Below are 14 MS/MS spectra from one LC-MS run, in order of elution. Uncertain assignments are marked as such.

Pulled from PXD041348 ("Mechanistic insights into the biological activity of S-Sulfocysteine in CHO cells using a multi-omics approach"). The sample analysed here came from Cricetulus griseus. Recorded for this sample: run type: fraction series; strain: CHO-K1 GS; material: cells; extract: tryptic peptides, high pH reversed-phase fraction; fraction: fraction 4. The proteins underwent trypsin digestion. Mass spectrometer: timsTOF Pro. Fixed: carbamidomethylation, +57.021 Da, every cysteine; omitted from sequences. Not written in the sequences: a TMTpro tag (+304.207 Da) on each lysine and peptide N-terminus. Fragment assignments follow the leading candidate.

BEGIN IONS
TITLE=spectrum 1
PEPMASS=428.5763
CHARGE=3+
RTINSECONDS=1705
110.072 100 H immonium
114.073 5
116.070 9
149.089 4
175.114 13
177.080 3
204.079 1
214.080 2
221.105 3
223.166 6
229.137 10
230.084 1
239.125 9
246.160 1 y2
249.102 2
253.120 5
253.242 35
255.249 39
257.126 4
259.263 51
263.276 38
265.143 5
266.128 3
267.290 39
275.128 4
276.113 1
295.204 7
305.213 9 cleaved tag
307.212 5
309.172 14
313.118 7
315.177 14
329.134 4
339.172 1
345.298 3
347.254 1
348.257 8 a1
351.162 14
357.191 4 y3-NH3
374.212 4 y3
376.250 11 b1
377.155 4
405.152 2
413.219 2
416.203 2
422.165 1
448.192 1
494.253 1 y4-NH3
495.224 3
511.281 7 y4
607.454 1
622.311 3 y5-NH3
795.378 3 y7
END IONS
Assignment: ALSS(-18.01)QHQAR
Match probability: 20%
Alternative assignments: ALS(-18.01)SQHQAR (20%)
The site of the modification is ambiguous.
Observed mass: 1282.707 Da

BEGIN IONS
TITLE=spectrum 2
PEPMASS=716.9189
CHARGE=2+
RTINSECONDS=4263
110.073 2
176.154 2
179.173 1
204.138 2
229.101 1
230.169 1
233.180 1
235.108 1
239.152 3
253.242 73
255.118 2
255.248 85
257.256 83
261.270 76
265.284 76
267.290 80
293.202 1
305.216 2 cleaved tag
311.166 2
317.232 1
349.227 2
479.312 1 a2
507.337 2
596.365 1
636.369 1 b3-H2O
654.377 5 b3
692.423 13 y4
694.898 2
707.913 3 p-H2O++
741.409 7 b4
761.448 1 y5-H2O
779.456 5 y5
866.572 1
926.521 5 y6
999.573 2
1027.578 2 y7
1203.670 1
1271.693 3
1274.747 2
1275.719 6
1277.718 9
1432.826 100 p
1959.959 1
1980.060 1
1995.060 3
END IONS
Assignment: TTFSPSGK
Match probability: 85%
Theoretical neutral mass: 1431.8219 Da; Matched intensity: 21%; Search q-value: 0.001; Observed mass: 1431.823 Da

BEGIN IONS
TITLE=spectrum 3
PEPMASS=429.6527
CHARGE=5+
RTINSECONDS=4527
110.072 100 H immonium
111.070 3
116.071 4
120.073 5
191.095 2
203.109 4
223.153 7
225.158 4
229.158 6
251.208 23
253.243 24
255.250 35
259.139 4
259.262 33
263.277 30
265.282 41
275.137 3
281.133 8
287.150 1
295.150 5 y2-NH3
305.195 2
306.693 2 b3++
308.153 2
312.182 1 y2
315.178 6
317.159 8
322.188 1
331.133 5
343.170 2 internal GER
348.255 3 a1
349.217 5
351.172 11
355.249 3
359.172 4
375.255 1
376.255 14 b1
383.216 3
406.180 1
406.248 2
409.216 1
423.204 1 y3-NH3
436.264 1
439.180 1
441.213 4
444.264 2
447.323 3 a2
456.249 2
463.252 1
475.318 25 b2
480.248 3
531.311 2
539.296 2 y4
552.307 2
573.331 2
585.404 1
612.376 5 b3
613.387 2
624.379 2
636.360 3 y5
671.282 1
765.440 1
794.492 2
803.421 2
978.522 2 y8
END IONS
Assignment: AVHLNTLLGERPVQHR
Match probability: 75%
Observed mass: 2143.227 Da

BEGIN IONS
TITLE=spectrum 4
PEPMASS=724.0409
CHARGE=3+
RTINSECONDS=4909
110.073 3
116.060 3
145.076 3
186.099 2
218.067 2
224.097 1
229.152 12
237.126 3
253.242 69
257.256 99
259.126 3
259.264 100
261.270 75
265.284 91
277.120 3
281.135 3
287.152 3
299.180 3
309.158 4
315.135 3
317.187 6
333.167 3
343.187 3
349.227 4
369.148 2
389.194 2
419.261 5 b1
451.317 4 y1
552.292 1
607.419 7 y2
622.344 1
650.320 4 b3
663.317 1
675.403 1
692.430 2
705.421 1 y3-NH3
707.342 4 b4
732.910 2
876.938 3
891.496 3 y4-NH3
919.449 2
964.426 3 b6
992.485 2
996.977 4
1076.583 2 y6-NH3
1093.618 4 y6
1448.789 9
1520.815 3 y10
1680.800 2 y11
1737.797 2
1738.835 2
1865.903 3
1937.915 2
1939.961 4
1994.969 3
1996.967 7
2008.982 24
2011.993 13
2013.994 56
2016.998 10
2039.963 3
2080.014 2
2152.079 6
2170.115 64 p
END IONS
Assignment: NACGPCIGQWDRK
Match probability: 90%
Theoretical neutral mass: 2169.1069 Da; Matched intensity: 14%; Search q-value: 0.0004; Observed mass: 2169.101 Da

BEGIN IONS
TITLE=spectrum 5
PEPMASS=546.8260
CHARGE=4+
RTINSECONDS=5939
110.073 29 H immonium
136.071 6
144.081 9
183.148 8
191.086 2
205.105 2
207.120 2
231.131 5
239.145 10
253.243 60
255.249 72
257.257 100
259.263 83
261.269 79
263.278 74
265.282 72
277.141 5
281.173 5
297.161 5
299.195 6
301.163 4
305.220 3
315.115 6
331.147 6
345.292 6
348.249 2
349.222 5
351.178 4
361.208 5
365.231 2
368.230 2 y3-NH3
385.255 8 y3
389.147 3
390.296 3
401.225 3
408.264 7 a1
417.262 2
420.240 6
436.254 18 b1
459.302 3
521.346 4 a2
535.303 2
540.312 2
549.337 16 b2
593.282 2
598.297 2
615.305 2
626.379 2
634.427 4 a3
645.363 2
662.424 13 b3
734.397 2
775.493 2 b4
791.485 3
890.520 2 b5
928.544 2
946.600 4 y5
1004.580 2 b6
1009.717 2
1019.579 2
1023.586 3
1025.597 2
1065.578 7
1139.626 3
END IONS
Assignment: MLLLDNPHKEPLR
Match probability: 90%
Theoretical neutral mass: 2183.2746 Da; Matched intensity: 13%; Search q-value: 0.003; Observed mass: 2183.275 Da

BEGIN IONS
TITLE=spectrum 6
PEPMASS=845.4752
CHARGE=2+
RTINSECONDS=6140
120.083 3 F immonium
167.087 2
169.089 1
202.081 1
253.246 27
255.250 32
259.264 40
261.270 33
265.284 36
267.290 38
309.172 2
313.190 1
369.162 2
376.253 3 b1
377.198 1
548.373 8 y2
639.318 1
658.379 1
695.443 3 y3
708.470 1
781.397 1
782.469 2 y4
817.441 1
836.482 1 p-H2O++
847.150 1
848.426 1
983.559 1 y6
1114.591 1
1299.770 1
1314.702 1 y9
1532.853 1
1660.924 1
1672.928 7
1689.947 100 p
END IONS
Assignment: APSFSNSFPK
Match probability: 80%
Observed mass: 1688.936 Da

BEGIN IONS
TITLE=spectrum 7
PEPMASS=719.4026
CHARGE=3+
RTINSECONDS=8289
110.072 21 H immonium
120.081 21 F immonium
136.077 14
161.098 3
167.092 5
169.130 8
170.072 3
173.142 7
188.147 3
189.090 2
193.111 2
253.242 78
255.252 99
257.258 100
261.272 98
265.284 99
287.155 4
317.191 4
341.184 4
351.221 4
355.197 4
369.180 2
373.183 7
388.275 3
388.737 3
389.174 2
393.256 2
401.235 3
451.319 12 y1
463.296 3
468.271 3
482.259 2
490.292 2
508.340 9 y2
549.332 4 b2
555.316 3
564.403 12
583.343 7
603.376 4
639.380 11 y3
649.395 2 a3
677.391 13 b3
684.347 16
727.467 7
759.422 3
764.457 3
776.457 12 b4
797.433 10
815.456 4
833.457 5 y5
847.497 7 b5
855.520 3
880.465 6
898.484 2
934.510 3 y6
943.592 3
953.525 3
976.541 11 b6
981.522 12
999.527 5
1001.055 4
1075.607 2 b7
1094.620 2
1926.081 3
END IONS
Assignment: PFQVAEVFTGHMGK
Match probability: 99%
Theoretical neutral mass: 2155.1745 Da; Matched intensity: 16%; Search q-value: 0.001; Observed mass: 2155.186 Da

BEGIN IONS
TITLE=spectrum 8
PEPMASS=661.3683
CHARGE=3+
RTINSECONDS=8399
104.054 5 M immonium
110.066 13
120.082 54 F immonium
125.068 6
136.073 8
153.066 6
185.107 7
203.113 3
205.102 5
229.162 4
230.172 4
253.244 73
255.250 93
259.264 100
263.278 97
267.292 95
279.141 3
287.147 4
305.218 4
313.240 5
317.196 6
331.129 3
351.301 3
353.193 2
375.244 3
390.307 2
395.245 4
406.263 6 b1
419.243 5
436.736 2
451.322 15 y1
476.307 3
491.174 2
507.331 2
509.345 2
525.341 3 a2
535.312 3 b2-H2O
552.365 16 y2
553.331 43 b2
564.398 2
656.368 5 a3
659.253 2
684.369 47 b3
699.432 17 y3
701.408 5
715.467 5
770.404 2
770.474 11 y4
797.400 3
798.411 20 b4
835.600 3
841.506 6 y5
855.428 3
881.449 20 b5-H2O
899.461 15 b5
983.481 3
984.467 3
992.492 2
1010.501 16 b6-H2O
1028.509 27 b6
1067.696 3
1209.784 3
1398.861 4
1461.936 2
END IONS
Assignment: TFMNTELAAFTK
Match probability: 99%
Theoretical neutral mass: 1981.0840 Da; Matched intensity: 35%; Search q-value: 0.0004; Observed mass: 1981.083 Da

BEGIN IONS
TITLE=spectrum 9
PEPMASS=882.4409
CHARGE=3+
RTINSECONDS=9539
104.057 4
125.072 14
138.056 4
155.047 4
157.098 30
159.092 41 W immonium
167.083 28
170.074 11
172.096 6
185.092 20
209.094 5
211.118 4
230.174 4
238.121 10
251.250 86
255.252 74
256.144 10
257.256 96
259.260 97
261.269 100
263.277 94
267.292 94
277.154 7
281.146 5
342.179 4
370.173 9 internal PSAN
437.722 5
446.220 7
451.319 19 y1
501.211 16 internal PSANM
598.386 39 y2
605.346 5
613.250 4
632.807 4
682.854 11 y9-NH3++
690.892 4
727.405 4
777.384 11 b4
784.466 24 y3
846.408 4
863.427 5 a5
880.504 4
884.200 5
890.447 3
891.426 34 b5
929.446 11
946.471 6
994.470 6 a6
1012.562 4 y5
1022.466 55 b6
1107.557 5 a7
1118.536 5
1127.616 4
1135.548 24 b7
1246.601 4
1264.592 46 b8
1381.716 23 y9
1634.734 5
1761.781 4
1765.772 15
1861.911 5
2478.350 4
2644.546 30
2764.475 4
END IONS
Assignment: WNGDNMLEPSANMPWFK
Match probability: 99%
Theoretical neutral mass: 2644.3063 Da; Matched intensity: 28%; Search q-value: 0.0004; Observed mass: 2644.301 Da

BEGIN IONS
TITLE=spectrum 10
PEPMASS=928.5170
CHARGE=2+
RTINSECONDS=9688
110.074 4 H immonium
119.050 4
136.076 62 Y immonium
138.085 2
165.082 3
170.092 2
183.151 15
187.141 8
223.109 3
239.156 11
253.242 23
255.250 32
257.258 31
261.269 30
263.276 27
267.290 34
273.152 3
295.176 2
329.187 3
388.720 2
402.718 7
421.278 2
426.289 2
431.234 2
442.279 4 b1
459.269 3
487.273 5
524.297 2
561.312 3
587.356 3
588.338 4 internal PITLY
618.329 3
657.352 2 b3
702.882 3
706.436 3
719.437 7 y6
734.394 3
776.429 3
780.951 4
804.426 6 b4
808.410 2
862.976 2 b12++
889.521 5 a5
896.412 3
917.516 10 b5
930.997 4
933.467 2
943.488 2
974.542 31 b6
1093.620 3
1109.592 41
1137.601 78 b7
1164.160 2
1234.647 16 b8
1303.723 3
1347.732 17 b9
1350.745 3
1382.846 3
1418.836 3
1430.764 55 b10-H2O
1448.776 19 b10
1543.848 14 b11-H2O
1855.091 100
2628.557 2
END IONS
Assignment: HSQFIGYPITLYL
Match probability: 99%
Theoretical neutral mass: 1855.0205 Da; Matched intensity: 42%; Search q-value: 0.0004; Observed mass: 1855.019 Da

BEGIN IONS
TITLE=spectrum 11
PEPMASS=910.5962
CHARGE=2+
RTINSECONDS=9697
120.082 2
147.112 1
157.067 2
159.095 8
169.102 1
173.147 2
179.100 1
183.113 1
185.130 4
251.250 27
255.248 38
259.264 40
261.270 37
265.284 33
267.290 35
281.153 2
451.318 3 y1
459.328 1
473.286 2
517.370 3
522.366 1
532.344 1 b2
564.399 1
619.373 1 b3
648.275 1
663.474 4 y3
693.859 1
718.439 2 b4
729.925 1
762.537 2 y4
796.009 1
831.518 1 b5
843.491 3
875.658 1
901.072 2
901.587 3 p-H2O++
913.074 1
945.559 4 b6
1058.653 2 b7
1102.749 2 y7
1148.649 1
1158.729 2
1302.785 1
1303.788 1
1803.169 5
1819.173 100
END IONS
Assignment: NLSVLNLVIVK
Match probability: 90%
Theoretical neutral mass: 1819.1792 Da; Matched intensity: 6%; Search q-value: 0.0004; Observed mass: 1819.178 Da

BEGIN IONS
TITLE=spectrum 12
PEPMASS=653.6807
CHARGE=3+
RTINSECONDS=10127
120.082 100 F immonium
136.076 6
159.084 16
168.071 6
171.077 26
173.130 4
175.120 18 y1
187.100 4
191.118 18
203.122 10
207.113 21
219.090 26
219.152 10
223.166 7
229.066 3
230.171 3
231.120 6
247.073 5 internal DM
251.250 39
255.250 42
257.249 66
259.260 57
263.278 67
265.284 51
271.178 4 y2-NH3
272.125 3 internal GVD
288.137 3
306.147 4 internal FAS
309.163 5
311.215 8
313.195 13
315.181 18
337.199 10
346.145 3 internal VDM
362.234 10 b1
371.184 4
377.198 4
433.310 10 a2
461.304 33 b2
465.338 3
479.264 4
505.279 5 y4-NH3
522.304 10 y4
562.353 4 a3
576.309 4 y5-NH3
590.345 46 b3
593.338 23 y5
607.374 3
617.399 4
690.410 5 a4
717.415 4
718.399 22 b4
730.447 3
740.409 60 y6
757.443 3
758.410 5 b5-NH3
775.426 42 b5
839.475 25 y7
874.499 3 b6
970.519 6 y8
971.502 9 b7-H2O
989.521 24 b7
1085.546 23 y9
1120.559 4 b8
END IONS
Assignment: GVEQGVDMVFASFIR
Match probability: 99%
Theoretical neutral mass: 1958.0256 Da; Matched intensity: 47%; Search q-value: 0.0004; Observed mass: 1958.020 Da

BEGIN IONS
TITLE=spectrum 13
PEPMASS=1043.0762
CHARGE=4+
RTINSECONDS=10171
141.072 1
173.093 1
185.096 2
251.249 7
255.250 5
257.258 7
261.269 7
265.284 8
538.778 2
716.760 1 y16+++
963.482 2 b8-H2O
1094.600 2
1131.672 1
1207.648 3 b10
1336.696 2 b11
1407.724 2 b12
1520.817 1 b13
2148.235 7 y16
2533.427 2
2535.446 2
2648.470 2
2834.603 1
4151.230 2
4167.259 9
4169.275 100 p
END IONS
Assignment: DGSASGTTLLEALDCILPPTRPTDKPLRLPLQD
Match probability: 60%
Observed mass: 4168.276 Da

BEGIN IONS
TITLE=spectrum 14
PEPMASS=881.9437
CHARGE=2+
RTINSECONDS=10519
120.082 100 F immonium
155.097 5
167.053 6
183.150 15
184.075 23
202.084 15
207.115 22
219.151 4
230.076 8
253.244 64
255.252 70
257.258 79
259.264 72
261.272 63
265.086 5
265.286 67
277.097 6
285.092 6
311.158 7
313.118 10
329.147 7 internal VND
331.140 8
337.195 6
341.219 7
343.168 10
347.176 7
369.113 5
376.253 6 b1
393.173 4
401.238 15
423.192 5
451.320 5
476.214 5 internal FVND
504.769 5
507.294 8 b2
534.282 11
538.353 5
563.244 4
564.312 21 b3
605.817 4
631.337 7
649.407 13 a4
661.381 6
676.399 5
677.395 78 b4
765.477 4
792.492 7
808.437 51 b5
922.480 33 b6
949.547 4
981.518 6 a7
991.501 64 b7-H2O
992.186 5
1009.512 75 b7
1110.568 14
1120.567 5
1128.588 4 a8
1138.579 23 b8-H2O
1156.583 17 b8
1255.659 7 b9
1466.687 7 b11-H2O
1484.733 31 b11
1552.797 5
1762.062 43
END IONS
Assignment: AMGIMNSFVNDIF
Match probability: 99%
Theoretical neutral mass: 1761.8755 Da; Matched intensity: 43%; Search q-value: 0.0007; Observed mass: 1761.873 Da